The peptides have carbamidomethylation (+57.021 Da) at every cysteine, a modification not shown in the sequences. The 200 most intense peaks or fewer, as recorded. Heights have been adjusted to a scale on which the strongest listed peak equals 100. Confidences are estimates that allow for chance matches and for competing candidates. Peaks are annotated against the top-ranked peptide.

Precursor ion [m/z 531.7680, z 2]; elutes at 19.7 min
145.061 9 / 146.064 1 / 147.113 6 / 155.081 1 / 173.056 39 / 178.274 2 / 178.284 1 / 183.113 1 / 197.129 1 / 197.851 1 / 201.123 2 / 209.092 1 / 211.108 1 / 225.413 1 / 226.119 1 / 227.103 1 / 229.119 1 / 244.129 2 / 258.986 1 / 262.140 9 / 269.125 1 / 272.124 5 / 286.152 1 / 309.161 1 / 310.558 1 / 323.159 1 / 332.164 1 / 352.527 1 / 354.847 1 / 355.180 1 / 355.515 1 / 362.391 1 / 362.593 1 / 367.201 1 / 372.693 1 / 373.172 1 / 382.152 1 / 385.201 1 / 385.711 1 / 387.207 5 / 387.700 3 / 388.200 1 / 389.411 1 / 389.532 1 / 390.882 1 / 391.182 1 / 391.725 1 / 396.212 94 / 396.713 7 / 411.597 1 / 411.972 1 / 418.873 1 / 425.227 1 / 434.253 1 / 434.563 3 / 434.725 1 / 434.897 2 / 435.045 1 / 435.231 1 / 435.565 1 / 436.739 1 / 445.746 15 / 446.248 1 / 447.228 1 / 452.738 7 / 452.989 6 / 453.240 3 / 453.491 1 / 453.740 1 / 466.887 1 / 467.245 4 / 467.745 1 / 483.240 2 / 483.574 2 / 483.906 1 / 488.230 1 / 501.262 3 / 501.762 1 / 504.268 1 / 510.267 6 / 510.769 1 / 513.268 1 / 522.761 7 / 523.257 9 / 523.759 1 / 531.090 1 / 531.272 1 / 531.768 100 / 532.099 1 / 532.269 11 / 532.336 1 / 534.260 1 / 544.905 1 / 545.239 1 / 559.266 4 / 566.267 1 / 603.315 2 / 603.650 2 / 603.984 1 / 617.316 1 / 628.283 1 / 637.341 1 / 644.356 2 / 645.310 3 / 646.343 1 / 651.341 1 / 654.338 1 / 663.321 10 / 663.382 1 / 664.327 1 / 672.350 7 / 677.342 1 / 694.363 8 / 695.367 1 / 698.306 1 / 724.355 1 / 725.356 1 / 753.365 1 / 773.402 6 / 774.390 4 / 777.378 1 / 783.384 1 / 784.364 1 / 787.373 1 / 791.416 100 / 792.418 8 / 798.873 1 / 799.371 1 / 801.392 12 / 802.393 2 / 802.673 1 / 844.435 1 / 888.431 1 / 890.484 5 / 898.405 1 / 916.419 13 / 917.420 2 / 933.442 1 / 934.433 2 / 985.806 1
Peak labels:
| m/z | ion |
|---|---|
| 147.11 | y1 |
| 262.14 | y2 |
| 391.18 | y3 |
| 504.27 | y4 |
| 646.34 | y6 |
| 777.38 | y7 |
| 467.25 | y8²⁺ |
| 286.15 | b2 |
| 488.23 | b4 |
| 559.27 | b5 |
| 672.35 | b6 |
| 801.39 | b7 |
| 916.42 | b8 |
| 244.13 | y2-H2O |
| 373.17 | y3-H2O |
| 269.13 | b2-NH3 |
| 654.34 | b6-H2O |
| 783.38 | b7-H2O |
| 784.36 | b7-NH3 |
| 898.41 | b8-H2O |
| 531.27 | a5 |
| 644.36 | a6 |
| 773.40 | a7 |
| 522.76 | prec-H2O²⁺ |
| 523.26 | prec-NH3²⁺ |
| 531.77 | prec²⁺ |
| 467.75 | y8²⁺ iso1 |
| 523.76 | prec-NH3²⁺ iso1 |
| 532.27 | prec²⁺ iso1 |
| 802.39 | b7 iso1 |
| 917.42 | b8 iso1 |
Peptide matches:
#1 ERMAALEDK (confidence 0.99)
PTMs: none; Formula: C43H75N13O16S; Precursor mass error: +3.7 ppm; Neutral mass: 1061.521 Da

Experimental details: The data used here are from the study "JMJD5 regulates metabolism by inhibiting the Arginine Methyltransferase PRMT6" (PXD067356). Organisms in this study: Homo sapiens and Mus musculus. Peptides were generated by digestion with trypsin. Setup: Orbitrap Fusion Lumos, HCD.